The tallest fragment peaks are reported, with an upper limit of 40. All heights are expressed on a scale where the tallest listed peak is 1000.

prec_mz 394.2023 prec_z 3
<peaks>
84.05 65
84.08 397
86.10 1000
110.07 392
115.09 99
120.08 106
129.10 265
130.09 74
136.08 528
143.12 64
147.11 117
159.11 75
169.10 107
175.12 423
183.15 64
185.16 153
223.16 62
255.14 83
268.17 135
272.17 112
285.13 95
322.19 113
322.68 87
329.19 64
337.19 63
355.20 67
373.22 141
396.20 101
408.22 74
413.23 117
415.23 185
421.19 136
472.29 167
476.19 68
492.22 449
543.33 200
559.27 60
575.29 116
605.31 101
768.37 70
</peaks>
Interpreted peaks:
| m/z | ion |
|---|---|
| 84.08 | immonium K-NH3 |
| 86.10 | immonium L/I |
| 110.07 | immonium H |
| 120.08 | immonium F |
| 136.08 | immonium Y |
| 175.12 | y1 |
| 285.13 | internal FH |
| 396.20 | b3-NH3 |
| 413.23 | b3 |
| 421.19 | y3 |
| 492.22 | y4 |
| 559.27 | b4-NH3 |
| 605.31 | y5 |
| 768.37 | y6 |
Putative peptide: KFHYIAMDR
Conf.: very strong, 99%
Chemical formula: C54H81N15O13S; Error: -0.7 ppm; Explained intensity: 59%; Bonds covered: 5 of 8; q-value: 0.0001; Source protein: Serine-threonine protein kinase (MXAN_1088, Q1DDC5); Measured neutral mass: 1179.585 Da
Probably co-isolated: EKPAPLAVTPR/3 at m/z 393.57, with y2 272.17, b3 355.20, y3 373.22, y4 472.29, y5 543.33

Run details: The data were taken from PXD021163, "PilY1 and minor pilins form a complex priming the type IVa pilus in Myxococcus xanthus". Sample organism: Myxococcus xanthus DK 1622. Sample details: strain: DK1622 derivative. Protein digestion was performed with trypsin. For these measurements the instrument was Q Exactive.